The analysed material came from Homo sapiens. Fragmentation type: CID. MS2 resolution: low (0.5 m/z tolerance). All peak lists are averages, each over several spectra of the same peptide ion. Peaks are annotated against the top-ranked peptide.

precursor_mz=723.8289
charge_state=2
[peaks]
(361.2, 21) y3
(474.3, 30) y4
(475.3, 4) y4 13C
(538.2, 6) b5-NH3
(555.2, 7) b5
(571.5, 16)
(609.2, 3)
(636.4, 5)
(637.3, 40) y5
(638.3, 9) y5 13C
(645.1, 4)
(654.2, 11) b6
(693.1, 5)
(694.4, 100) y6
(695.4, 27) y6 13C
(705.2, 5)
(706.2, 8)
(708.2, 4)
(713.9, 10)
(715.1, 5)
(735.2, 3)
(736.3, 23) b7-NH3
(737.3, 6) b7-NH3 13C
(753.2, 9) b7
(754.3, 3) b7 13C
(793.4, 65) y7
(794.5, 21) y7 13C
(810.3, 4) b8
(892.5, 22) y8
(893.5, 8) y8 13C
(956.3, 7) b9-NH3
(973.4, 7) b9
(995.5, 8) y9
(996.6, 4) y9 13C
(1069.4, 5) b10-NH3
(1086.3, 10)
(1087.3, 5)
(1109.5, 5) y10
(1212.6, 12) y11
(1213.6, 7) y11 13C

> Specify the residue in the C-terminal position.
The residue is arginine (R).

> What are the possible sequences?
YACNCVVGYIGER
Certainty: secure, 99%

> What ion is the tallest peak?
That peak, m/z 694.4, is y6: the last 6 residues (GYIGER), charge 1+.

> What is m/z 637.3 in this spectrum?
The signal at m/z 637.3 is annotated y5: the last 5 residues (YIGER), charge 1+.